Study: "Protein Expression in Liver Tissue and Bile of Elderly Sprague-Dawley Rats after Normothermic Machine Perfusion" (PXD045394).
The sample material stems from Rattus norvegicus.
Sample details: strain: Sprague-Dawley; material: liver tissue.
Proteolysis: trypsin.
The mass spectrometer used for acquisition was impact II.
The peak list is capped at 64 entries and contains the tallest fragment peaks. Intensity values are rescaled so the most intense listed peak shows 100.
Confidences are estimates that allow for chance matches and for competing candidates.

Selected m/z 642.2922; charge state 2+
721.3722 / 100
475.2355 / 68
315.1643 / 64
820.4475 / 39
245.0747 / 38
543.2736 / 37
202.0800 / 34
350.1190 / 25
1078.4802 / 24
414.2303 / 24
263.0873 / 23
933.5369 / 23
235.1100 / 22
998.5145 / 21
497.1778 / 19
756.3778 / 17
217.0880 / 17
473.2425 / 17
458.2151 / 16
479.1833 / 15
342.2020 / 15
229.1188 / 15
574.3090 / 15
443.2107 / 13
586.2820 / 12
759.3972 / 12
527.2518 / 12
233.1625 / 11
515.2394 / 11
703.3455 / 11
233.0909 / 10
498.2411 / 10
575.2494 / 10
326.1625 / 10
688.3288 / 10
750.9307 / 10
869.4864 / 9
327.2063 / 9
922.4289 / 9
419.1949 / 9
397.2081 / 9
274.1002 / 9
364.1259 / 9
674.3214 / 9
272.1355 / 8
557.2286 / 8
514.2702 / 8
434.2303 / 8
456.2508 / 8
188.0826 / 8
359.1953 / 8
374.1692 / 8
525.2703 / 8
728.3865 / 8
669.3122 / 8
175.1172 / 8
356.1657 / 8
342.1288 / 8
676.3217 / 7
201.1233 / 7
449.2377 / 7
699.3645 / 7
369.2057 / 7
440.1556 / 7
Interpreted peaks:
- 263.09: y2 +ED
- 350.12: y3 +S
- 497.18: y4 +F
- 202.08: b2 +SN
- 315.16: b3 +L
- 414.23: b4 +V
- 543.27: b5 +E
- 674.32: b6 +M
- 245.07: y2-H2O
- 479.18: y4-H2O
- 397.21: b4-NH3
- 525.27: b5-H2O
- 342.20: int LVE
- 374.17: int EMI
- 473.24: int LVEM
Proposed peptide: SNLVEMIFSED, probability 99%
Chemical formula: C55H86N12O21S; Calculated mass: 1282.5751 Da; Precursor mass error: -4.1 ppm; Share of listed intensity explained: 33%; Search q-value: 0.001; Protein's organism: Rattus norvegicus; Precursor neutral mass: 1282.570 Da; Cleavage: one end was not made by the enzyme; Order taken from the database: S1-N2, E10-D11